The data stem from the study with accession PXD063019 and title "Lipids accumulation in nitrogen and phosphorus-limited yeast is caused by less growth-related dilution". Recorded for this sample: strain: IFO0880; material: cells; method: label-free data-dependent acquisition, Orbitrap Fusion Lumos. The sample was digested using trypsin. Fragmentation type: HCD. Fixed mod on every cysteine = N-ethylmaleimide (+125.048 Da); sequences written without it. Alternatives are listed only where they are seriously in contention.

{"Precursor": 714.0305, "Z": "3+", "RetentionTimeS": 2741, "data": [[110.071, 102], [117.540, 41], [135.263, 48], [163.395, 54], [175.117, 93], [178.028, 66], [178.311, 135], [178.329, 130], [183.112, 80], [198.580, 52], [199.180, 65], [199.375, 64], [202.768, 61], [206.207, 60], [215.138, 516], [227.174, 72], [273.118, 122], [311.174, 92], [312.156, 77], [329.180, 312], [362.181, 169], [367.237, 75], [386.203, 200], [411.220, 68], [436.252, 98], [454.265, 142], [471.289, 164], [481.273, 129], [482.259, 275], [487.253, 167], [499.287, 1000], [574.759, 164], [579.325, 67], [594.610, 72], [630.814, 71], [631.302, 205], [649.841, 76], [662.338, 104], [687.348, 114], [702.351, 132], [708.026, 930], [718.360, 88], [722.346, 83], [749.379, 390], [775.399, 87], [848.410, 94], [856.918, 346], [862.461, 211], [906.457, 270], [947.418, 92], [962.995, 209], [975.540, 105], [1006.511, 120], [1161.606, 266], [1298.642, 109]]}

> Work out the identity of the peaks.
y1 +R	175.117
y6	662.338
y7 +S	749.379
y8 +I	862.461
y9 +L	975.540
y11 +GE	1161.606
y12^2+ +H	649.841
y13^2+ +H	718.360
y15^2+ +YN	856.918
y16^2+ +V	906.457
y17^2+ +L	962.995
y18^2+ +S	1006.511
b3 +QSL	329.180
b14^2+	775.399
y4-NH3	487.253
y15-NH3^2+	848.410
b3-H2O	311.174
b3-NH3	312.156
b4-NH3	411.220
b6-H2O	687.348
b10-NH3^2+	574.759
b11-H2O^2+	630.814
b11-NH3^2+	631.302
precursor-H2O^3+	708.026
internal-LI-CO	199.180
internal-TI	215.138
internal-LI	227.174
immonium H	110.071

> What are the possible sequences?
{"QSLVYNHHGELISASDTIR": 0.99}

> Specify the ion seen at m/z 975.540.
The annotation at m/z 975.540 is y9, which stands for the last 9 residues (LISASDTIR), charge 1+.

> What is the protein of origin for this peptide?
Vacuolar protein sorting-associated protein 51 homolog (AAT19DRAFT_12479, A0A2T0AGC1, Rhodotorula toruloides), residues 115 to 133; it is shared, with other genes numbering 1.